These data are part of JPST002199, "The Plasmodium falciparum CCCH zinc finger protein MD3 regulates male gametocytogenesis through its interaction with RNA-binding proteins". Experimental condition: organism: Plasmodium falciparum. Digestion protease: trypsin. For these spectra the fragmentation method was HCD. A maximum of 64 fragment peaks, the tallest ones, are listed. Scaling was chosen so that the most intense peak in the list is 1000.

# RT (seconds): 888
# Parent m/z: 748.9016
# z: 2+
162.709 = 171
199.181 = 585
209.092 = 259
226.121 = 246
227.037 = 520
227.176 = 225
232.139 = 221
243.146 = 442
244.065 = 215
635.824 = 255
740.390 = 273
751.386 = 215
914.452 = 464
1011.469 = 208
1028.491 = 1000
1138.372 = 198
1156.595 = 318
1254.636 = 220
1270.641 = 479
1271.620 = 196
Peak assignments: 232.139 y(2) +GR; 751.386 y(6); 914.452 y(7) +Y; 1028.491 y(8) +N; 1156.595 y(9) +K; 1270.641 y(10) +N; 635.824 y(10)++; 227.176 b(2) +LI; 1011.469 y(8)-NH3; 199.181 a(2); 740.390 p-NH3++; 243.146 int(NK)
Best match: LINKNYNNYKGR
Conf.: 99%
Chemical formula: C66H105N21O19; Calculated monoisotopic mass: 1495.7896 Da; Precursor mass error: -0.6 ppm; Matched intensity: 70%; Backbone bonds with an ion: 6 of 11; Neutral mass: 1495.789 Da; Residues whose order the peaks leave open: N7-K10, G11-R12